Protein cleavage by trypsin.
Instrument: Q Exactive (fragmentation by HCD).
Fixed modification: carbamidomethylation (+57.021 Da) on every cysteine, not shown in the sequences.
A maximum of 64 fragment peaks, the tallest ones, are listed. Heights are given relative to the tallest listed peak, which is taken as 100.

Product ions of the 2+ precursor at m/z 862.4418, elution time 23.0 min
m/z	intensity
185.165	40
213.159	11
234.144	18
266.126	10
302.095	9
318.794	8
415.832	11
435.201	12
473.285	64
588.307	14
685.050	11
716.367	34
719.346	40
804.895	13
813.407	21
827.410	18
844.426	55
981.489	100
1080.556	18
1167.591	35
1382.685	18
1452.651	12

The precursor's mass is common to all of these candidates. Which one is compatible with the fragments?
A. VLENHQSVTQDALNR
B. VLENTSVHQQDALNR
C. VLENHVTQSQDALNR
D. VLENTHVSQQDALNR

Pick B, VLENTSVHQQDALNR.

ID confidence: 0.99
Marked peaks:
473.285 y4
588.307 y5
716.367 y6
844.426 y7
981.489 y8
1080.556 y9
1167.591 y10
1382.685 y12
213.159 b2
827.410 y7-NH3
185.165 a2
266.126 HQ internal